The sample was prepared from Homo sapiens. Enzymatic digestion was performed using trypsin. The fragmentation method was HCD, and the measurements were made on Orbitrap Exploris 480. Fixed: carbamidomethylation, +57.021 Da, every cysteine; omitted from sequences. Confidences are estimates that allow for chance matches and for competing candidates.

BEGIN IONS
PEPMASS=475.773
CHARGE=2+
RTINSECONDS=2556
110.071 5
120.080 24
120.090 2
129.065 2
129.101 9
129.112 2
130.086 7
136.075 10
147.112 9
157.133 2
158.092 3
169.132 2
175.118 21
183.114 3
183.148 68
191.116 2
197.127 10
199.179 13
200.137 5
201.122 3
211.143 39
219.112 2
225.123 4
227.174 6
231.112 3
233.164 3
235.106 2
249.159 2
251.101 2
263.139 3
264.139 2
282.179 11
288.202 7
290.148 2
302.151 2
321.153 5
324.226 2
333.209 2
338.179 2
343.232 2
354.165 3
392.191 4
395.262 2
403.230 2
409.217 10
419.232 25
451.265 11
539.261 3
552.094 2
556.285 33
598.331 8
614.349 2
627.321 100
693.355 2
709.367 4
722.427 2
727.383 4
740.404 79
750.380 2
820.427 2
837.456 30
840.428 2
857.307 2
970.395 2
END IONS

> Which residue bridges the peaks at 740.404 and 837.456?
A difference of 97.052 is observed; it matches proline (P), residue mass 97.053.

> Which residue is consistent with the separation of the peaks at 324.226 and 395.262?
Observed difference: 71.036. Matching residue: alanine (A). Residue mass: 71.037.

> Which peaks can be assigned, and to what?
175.118 y1; 338.179 y2; 409.217 y3; 556.285 y4; 627.321 y5; 740.404 y6; 837.456 y7; 419.232 y7^2; 211.143 b2; 324.226 b3; 395.262 b4; 158.092 y1-NH3; 321.153 y2-NH3; 392.191 y3-NH3; 539.261 y4-NH3; 820.427 y7-NH3; 183.148 a2; 191.116 internal-AF-CO; 219.112 internal-AF; 235.106 internal-AY; 282.179 internal-PLA; 290.148 internal-AFA; 403.230 internal-LAFA; 120.080 imm F; 129.112 imm R; 136.075 imm Y

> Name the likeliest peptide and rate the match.
LPLAFAYR, 99%

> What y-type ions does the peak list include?
y1, y2, y3, y4, y5, y6 and y7.